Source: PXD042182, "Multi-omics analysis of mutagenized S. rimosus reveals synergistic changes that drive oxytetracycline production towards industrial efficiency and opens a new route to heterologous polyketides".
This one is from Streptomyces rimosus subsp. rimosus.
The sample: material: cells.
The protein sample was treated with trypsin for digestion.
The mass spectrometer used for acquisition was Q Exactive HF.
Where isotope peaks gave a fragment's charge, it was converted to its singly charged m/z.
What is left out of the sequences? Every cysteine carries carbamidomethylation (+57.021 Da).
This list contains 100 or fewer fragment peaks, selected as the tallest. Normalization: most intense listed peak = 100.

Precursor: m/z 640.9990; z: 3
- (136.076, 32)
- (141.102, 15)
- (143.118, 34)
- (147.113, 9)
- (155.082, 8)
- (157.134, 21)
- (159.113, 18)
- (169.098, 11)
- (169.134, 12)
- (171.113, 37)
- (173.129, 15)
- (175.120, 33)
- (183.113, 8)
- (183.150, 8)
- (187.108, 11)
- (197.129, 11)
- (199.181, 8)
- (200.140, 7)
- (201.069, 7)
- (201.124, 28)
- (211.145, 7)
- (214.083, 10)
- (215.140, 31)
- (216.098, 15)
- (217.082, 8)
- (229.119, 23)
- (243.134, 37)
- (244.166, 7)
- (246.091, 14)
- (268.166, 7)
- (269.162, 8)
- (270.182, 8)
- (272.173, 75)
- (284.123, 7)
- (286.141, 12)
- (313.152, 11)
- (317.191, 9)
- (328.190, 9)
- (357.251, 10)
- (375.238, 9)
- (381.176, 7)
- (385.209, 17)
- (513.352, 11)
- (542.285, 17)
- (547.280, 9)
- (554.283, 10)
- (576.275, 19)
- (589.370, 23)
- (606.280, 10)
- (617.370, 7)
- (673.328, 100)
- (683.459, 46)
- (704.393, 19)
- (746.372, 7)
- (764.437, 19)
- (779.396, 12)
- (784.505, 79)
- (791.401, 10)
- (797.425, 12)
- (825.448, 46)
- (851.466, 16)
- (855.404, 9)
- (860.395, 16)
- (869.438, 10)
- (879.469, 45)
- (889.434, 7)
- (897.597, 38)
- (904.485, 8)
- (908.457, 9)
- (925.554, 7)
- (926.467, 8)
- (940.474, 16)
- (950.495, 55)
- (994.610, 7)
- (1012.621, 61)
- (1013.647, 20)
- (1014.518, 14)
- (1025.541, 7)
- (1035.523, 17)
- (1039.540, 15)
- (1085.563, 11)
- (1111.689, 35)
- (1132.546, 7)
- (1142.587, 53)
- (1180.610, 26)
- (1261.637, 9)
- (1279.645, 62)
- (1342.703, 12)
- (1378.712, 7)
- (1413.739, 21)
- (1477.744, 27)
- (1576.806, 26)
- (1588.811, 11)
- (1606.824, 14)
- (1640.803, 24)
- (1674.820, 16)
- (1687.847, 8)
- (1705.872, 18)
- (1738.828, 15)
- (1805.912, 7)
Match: AGSVEVVHGAYFDTLTVR
Assignment confidence: near certain, 99%
Modified residues: none | Elemental formula: C86H133N23O27 | Calculated mass: 1919.9741 Da | Mass error: +0.5 ppm | Share of listed intensity explained: 18% | Backbone bonds with an ion: 12 of 17 | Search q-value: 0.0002 | Protein match: Glycine dehydrogenase (decarboxylating) (gcvP, A0ABY3ZBT4) | Residues: 383-400 | Protein's organism: Streptomyces rimosus | Neutral mass: 1919.975 Da
Ion assignments: imm(Y) 136.076; y1 175.120; b3 216.098; y3 375.238; y5 589.370; y6 704.393; b8 779.396; y7 851.466; y8 1014.518; y9 1085.563; y10 1142.587; y11-H2O 1261.637; y11 1279.645; y12 1378.712; y14-H2O 1588.811; y14 1606.824